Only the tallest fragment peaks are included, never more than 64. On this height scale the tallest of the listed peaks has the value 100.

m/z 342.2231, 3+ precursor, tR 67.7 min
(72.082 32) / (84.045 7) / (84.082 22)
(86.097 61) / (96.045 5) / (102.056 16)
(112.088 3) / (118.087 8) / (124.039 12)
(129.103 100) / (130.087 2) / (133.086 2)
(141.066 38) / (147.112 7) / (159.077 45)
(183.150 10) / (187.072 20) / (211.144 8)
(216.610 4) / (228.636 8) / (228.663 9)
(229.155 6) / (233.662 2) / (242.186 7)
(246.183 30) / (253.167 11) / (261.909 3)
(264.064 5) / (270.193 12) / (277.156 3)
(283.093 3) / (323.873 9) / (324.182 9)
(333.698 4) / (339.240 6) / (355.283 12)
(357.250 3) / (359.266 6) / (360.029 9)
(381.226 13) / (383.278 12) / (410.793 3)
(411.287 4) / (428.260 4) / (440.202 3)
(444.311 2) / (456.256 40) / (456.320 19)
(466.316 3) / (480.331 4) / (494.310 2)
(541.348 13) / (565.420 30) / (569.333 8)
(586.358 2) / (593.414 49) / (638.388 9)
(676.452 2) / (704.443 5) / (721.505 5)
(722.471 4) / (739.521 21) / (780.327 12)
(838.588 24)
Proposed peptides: {"IRGELPIKV": "favoured", "GELRIPLKV": "outside chance", "RALDIPLVK": "outside chance"}
More than one peptide fits the precursor and some of the fragments.
Annotated peaks, assuming the first: 86.097 = imm L/I, 456.256 = b4, 72.082 = imm V, 246.183 = y2, 84.082 = imm K-NH3, 456.320 = y4, 102.056 = imm E, 541.348 = a5, 270.193 = b2, 253.167 = b2-NH3, 228.663 = y4²⁺, 228.636 = b4²⁺, 118.087 = y1, 569.333 = b5, 84.045 = imm E-H2O, 229.155 = y2-NH3, 339.240 = internal PIK, 359.266 = y3, 333.698 = b6²⁺, 428.260 = a4, 112.088 = imm R-NH3

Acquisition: The biological material was derived from Homo sapiens. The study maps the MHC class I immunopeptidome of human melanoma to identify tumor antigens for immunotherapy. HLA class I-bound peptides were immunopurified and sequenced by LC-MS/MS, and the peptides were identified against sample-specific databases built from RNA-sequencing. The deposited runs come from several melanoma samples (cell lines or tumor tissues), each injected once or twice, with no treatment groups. Sample conditions: extract: MHC class I immunoprecipitated peptides. The spectra come from peptides that were not subjected to protease digestion. Measurements were performed with orbitrap as the instrument.